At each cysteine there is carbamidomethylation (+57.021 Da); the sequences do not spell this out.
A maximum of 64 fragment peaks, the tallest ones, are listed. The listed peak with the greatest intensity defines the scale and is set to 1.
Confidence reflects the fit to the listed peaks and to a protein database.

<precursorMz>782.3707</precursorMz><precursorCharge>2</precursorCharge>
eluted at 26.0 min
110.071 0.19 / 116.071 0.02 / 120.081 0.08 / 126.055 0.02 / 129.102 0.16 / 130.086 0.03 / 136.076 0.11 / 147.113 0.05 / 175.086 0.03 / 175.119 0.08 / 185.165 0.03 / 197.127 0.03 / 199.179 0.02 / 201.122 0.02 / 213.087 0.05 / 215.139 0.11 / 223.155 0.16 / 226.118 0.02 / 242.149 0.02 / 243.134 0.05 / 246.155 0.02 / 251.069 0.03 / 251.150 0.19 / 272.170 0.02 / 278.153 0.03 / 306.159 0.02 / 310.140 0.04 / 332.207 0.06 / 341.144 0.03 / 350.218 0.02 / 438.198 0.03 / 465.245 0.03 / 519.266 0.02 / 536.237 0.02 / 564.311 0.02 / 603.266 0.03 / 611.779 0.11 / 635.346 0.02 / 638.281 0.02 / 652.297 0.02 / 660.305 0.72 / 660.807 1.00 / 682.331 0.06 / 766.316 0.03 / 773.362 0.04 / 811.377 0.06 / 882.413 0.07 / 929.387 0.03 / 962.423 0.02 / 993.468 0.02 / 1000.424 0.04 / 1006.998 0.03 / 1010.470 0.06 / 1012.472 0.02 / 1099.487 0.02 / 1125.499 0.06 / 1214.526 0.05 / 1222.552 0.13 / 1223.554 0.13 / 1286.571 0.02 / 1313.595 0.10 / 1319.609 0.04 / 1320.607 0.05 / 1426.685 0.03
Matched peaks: y1+ 147.113, y2+ 278.153, y4+ 536.237, y6+ 766.316, y7+ 929.387, y8+ 1000.424, y9+ 1099.487, y10+ 1214.526, y11+ 1313.595, y12+ 1426.685, b2+ 251.150, b3+ 350.218, b4+ 465.245, b5+ 564.311, b6+ 635.346, b11+ 1286.571, y1-H2O+ 129.102, y1-NH3+ 130.086, b3-H2O+ 332.207, a2+ 223.155, p-H2O++ 773.362, H immonium 110.071, Y immonium 136.076
Potential peptides:
  HLVDVAYTEEEMK - 0.99
Mods: none; Elemental formula: C68H106N16O24S; Theoretical neutral mass: 1562.7287 Da; Error: -1.2 ppm; Share of listed intensity explained: 30%; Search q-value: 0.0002; Precursor neutral mass: 1562.727 Da
Probable second peptide in the scan: ELPPDQAEYCIAR [z=2] - y1+ 175.119, b2+ 243.134, y2+ 246.155, y4+ 519.266, y5+ 682.331, y6+ 811.377, y7+ 882.413, y8+ 1010.470, y9+ 1125.499, y10+ 1222.552, y11+ 1319.609

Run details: The sample under study is from Pocillopora acuta. The study asks which coral proteins change at the onset of metamorphosis, from swimming planula to the metamorphosis-committed settler (stage 4). Pools of larvae from distinct brooding Pocillopora acuta parent colonies were sampled at both stages to consider maternal carry-over effects. Sample details: material: whole larvae (pool of 10); time: stage 4 settler. The peptides result from digestion with trypsin. Measured on Q Exactive HF (HCD).